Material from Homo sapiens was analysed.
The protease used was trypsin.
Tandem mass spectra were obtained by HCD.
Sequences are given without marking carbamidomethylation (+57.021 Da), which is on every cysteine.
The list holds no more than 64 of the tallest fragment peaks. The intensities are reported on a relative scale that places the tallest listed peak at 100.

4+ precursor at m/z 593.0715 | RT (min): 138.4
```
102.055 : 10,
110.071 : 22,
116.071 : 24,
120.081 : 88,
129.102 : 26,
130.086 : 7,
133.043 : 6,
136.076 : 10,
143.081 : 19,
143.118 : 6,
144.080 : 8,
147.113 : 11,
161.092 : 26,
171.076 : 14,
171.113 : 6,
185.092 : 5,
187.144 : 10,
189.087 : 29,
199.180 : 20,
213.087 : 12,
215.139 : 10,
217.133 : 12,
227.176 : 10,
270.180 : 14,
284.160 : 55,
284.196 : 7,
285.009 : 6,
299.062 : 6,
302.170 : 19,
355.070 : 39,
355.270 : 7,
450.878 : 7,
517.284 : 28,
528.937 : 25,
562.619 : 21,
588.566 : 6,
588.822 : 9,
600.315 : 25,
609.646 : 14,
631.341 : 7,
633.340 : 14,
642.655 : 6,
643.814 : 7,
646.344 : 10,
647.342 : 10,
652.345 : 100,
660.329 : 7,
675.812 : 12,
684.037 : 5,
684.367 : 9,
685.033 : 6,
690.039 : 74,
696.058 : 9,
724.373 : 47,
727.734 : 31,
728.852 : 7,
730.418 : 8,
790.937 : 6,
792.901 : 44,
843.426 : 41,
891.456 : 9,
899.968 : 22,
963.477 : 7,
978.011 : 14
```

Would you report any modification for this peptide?
No, nothing to report.

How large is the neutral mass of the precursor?
Neutral mass = 4 × (m/z − 1.00728) = 2368.257 Da.

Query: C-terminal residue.
Lysine, K.

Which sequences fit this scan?
STLLGVLTHGELDNGRGFARQK
Posterior probability: 99%

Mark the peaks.
102.055	imm(E)
110.071	imm(H)
120.081	imm(F)
129.102	y1-H2O
130.086	y1-NH3
143.118	int. LG-CO
147.113	y1
161.092	a2
171.076	b2-H2O
171.113	int. LG
187.144	int. TL-CO
189.087	b2
199.180	int. LL-CO
215.139	int. TL
217.133	y5(3+)
227.176	int. LL
270.180	int. LGV
284.160	b3-H2O
284.196	int. LLG
302.170	b3
517.284	y9(2+)
528.937	y14(3+)
562.619	y15(3+)
588.566	prec-H2O(4+)
588.822	prec-H2O(4+)+i
600.315	y16(3+)
631.341	y11(2+)
633.340	y17(3+)
652.345	y18(3+)
690.039	y19(3+)
724.373	y13(2+)
727.734	y20(3+)
792.901	y14(2+)
843.426	y15(2+)
891.456	y16-NH3(2+)
899.968	y16(2+)
978.011	y18(2+)

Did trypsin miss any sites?
2, located after R16 and R20.